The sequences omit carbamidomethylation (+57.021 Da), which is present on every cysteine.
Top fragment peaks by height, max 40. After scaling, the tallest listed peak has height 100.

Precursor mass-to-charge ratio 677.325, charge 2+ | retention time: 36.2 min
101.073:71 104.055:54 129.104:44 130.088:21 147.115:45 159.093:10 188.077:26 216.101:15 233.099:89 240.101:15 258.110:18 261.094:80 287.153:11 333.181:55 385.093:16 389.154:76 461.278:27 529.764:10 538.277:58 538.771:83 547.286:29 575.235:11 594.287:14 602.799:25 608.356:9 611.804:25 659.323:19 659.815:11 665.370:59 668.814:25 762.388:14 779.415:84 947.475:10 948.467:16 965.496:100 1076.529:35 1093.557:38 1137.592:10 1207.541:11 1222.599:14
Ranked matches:
1. MEQWNGFKGEK | firm
Formula: C60H88N16O18S
Calculated mass: 1352.6183 Da
Explained intensity: 89%
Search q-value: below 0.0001
Taxon: Carnobacterium divergens
Measured neutral mass: 1352.635 Da
Identified fragments: 101.07 imm. Q, 104.06 imm. M, 129.10 y1-H2O, 130.09 y1-NH3, 147.12 y1, 159.09 imm. W, 233.10 a2, 240.10 int. EQ-H2O, 258.11 int. EQ, 261.09 b2, 333.18 y3, 389.15 b3, 461.28 y4, 538.28 y9-H2O^2+, 538.77 y9-NH3^2+, 547.29 y9^2+, 575.24 b4, 602.80 y10-H2O^2+, 611.80 y10^2+, 665.37 y6, 668.81 precursor-NH3^2+, 762.39 y7-NH3, 779.42 y7, 948.47 y8-NH3, 965.50 y8, 1076.53 y9-NH3, 1093.56 y9, 1207.54 b10, 1222.60 y10

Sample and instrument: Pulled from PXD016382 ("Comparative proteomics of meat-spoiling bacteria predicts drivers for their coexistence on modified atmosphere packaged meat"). Conditions of this sample: material: bacterial cells; medium: meat simulation medium; time: exponential growth phase. The protein sample was treated with trypsin for digestion. Measured on Q Exactive HF-X (HCD).